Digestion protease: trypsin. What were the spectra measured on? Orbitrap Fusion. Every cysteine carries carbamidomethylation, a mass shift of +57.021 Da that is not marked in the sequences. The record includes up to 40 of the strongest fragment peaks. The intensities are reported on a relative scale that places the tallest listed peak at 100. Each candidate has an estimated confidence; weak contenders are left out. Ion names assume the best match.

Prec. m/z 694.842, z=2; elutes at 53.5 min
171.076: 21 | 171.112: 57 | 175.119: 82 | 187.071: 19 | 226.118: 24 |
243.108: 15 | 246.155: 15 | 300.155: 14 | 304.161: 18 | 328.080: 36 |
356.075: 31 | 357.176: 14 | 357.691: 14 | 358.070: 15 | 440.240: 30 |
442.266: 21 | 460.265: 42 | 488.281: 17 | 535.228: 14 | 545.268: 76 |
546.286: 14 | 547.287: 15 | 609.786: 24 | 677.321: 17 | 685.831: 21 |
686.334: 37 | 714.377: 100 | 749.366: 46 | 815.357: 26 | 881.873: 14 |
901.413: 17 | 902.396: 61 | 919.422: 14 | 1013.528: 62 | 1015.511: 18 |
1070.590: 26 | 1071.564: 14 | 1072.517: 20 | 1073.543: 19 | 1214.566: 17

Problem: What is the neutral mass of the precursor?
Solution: 1387.669 Da, i.e. (m/z − 1.00728) × 2.

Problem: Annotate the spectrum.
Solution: 175.119 y(1), 304.161 y(2), 460.265 y(3), 919.422 y(8), 545.268 y(10) 2+, 609.786 y(11) 2+, 171.112 b(2), 300.155 b(3), 357.176 b(4), 1214.566 b(12), 815.357 y(7)-NH3, 901.413 y(8)-H2O, 902.396 y(8)-NH3, 685.831 parent-H2O 2+, 686.334 parent-NH3 2+, 187.071 int. EG

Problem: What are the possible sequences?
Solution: GLEGLSGAEDRER, probability 0.99

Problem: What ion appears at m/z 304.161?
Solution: m/z 304.161 is due to y(2), that is, the last 2 residues (ER), charge 1+.